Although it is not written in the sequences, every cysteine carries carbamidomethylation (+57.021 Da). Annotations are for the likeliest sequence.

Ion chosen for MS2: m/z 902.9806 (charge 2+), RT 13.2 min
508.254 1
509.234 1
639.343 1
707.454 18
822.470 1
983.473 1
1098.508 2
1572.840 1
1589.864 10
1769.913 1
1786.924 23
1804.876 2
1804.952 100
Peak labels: 707.454 is y6 | 822.470 is y7 +D | 1589.864 is y14 | 639.343 is b6 | 983.473 is b9 +TQD | 1098.508 is b10 +D | 1572.840 is y14-NH3 | 508.254 is b5-H2O | 509.234 is b5-NH3 | 1804.952 is precursor
Possible peptides: {"QSPNVLTQDDPRPLPK": 0.90}
Chemical formula: C78H129N23O26
Precursor error: -0.7 ppm
Cleavages seen: 4 of 15
Organism: Akkermansia muciniphila
Measured neutral mass: 1803.947 Da

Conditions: Sample species: Akkermansia muciniphila ATCC BAA-835. Sample conditions: strain: ATCC BAA-835; treatment: monoculture; medium: BHI base medium; material: cell pellet; time: 24 h. Digestion: trypsin. Measured on timsTOF Pro.